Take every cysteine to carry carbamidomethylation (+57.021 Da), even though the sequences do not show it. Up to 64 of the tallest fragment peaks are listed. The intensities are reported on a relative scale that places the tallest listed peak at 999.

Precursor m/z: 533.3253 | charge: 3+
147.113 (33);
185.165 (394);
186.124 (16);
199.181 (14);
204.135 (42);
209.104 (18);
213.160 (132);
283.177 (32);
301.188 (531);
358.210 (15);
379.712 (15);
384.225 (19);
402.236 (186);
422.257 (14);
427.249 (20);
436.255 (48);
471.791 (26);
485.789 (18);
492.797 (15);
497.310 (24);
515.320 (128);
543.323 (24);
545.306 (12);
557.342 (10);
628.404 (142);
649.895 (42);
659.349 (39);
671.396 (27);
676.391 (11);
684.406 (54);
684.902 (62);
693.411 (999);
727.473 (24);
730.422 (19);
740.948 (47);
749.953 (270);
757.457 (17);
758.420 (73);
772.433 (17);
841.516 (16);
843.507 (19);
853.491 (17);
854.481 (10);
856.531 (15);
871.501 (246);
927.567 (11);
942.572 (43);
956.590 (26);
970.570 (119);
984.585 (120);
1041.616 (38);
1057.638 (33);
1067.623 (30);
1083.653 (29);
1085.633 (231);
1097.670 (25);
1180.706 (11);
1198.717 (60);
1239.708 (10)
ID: VLSTRVTNVLITPGK
Reliability: near certain
Not ruled out: none
Modifications: none | Explained intensity: 80% | Bond coverage: 13 of 14 | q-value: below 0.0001 | Residues the ladder does not order: T4-R5
Explained peaks:
147.113 (33) [y1];
185.165 (394) [a2];
186.124 (16) [y2-18];
199.181 (14) [?];
204.135 (42) [y2];
209.104 (18) [?];
213.160 (132) [b2];
283.177 (32) [y3-18];
301.188 (531) [y3];
358.210 (15) [?];
379.712 (15) [?];
384.225 (19) [y4-18];
402.236 (186) [y4];
422.257 (14) [?];
427.249 (20) [b8-18^2];
436.255 (48) [b8^2];
471.791 (26) [?];
485.789 (18) [b9^2];
492.797 (15) [?];
497.310 (24) [y5-18];
515.320 (128) [y5];
543.323 (24) [?];
545.306 (12) [?];
557.342 (10) [b5];
628.404 (142) [y6];
649.895 (42) [y12^2];
659.349 (39) [?];
671.396 (27) [?];
676.391 (11) [?];
684.406 (54) [y13-18^2];
684.902 (62) [y13-17^2];
693.411 (999) [y13^2];
727.473 (24) [y7];
730.422 (19) [?];
740.948 (47) [y14-18^2];
749.953 (270) [y14^2];
757.457 (17) [b7];
758.420 (73) [?];
772.433 (17) [?];
841.516 (16) [y8];
843.507 (19) [a8];
853.491 (17) [b8-18];
854.481 (10) [b8-17];
856.531 (15) [?];
871.501 (246) [b8];
927.567 (11) [?];
942.572 (43) [y9];
956.590 (26) [?];
970.570 (119) [b9];
984.585 (120) [?];
1041.616 (38) [?];
1057.638 (33) [?];
1067.623 (30) [?];
1083.653 (29) [b10];
1085.633 (231) [?];
1097.670 (25) [?];
1180.706 (11) [y11-17];
1198.717 (60) [?];
1239.708 (10) [?]

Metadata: Species listed for the study: Homo sapiens and Mus musculus. The peptides come from proteins digested with trypsin. Spectra were recorded on Orbitrap Fusion Lumos using HCD fragmentation.